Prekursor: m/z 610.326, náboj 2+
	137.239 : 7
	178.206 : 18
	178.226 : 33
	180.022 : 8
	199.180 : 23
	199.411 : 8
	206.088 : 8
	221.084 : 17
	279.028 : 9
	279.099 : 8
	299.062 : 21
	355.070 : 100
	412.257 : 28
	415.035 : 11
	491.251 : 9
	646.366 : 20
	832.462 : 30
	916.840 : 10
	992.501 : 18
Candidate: (pyro)-QYISVK(gg)TQR, very likely
Molecular formula: C53H86N16O17; Explained intensity: 13%; Bonds covered: 2 of 8; Precursor neutral mass: 1218.637 Da
Labelled peaks: y4 646.37; y6 832.46

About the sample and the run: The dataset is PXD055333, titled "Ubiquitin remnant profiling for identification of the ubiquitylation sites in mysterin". The material is from Homo sapiens. Experimental condition: strain: HEK293T; material: cells; genotype: mysterin RING finger and ATPase mutant (H4014N/K2426A/K2775A) overexpression; extract: K-ε-GG ubiquitin remnant peptide enrichment. The protease here was trypsin. The fragmentation method was HCD, and the measurements were made on Orbitrap Fusion Lumos.